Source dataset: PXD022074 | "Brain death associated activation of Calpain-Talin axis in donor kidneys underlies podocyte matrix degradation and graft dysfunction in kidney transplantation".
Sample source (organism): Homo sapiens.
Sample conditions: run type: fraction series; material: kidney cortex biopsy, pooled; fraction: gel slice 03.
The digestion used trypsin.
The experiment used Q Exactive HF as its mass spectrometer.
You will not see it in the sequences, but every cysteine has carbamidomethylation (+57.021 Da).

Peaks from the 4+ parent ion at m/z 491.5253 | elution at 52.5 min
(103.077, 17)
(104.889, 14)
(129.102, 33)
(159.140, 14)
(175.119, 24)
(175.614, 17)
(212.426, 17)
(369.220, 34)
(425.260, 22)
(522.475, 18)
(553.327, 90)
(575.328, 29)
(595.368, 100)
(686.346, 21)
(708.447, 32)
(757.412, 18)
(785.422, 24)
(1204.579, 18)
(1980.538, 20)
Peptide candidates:
* QKVEMELPGDKIGLHLR | 0.90
Modified residues: none | Molecular formula: C86H147N25O25S | Calculated mass: 1962.0721 Da | Error: +0.0 ppm | Source protein: Maltase-glucoamylase (MGAM, O43451) | Residues: 800-816 | Taxon: Homo sapiens | Neutral mass: 1962.072 Da | Residues the ladder does not order: Q1-L7, P8-K11, G13-L14, H15-L16
Fragment assignments: 175.119 = y1; 369.220 = y10+++; 425.260 = y3; 553.327 = y10++; 595.368 = y5; 708.447 = y6